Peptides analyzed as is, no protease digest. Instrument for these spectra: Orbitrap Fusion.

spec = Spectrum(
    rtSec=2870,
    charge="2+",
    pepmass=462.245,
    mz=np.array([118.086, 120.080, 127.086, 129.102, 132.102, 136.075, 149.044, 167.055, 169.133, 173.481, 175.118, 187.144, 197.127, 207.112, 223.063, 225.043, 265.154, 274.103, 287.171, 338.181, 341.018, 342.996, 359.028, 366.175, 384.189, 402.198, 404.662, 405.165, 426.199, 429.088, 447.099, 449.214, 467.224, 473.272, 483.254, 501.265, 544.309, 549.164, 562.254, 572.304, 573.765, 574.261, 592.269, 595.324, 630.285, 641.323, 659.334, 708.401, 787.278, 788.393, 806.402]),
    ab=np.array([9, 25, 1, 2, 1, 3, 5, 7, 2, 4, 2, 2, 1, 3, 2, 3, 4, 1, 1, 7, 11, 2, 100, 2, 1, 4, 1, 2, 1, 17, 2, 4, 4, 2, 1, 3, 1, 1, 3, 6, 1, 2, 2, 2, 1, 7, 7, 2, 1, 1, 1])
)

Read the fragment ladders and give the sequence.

The precursor's neutral mass is 922.475 Da, given m/z 462.245 and charge 2+.

b series read N-terminus first; origin at a proton (1.007):
b 287.171: +286.164 = residues not identified by this step
b 402.198: +115.027 = D
b 501.265: +99.067 = V
b 572.304: +71.039 = A
b 659.334: +87.030 = S
b 806.402: +147.068 = F
MH+ - H2O - last b ion: 99.07 = V

Reading, N- to C-terminus: [gap 286.164]DVASFV (unresolved stretches are given as masses).

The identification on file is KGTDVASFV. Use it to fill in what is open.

286.164 Da is KGT, whose residues add up to 286.164.
Calculated mass 922.476 Da; observed 922.475 Da.

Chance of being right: 0.99
Fragment annotation:
120.080  immonium F
118.086  y1
659.334  b7
641.323  b7-H2O
572.304  b6
402.198  b4
265.154  y2
501.265  b5
473.272  a5
483.254  b5-H2O
544.309  a6
806.402  b8
384.189  b4-H2O
287.171  b3
788.393  b8-H2O
274.103  internal-GTD